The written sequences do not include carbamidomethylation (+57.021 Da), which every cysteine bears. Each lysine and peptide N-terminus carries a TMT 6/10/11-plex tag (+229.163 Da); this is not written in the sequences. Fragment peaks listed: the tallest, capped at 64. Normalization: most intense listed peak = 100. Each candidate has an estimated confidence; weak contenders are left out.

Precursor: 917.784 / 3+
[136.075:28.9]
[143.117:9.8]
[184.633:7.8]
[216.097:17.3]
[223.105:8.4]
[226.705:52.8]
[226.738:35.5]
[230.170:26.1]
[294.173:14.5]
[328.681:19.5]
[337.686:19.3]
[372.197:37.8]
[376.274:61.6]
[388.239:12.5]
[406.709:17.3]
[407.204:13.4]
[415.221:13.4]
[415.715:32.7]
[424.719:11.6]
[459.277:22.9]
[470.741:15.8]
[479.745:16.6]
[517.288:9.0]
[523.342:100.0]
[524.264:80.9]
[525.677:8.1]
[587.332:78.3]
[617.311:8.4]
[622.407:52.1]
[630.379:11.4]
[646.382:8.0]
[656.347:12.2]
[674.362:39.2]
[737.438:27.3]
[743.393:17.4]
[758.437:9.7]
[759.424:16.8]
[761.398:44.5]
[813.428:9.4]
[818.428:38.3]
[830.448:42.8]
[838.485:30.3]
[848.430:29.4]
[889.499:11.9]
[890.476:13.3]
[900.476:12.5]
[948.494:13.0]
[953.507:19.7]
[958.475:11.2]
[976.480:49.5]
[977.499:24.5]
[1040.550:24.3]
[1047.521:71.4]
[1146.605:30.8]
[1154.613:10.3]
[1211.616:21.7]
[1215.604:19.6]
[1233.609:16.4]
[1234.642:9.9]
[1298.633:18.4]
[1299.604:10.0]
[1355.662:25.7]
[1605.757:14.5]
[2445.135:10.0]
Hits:
- SAAQSSSQAVSYGSGNSDTDVFK, 0.99
Elemental formula: C110[13C]8H185N29[15N]2O44
Calculated mass: 2750.3401 Da
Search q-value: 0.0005
Precursor neutral mass: 2750.330 Da
Cleavage: one end was not made by the enzyme
Order not fixed by the main ion series: S1-A2
Peak identities: y2 = 523.342 | b4 = 587.332 | b9 = 1047.521 | y1 = 376.274 | y3 = 622.407 | b8 = 976.480 | b6 = 761.398 | b5 = 674.362 | b10 = 1146.605 | y5 = 838.485 | b7 = 848.430 | Imm-Y = 136.075 | y4 = 737.438 | intact tag = 230.170 | y11 = 1355.662 | b8 13C = 977.499 | y7 = 1040.550 | b3 = 459.277 | y9 = 1211.616 | y6 = 953.507 | b11-H2O = 1215.604 | y10 = 1298.633 | b6-H2O = 743.393 | internal QS = 216.097 | b11 = 1233.609 | y13 = 1605.757 | a8 = 948.494 | b2 = 388.239 | b5-H2O = 656.347 | b8-H2O = 958.475 | y8 = 1154.613

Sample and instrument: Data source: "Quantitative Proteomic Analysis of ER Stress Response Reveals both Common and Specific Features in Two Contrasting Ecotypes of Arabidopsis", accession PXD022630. The sample was sourced from Arabidopsis thaliana. The digestion used trypsin. Note that the data were acquired on Q Exactive with HCD fragmentation.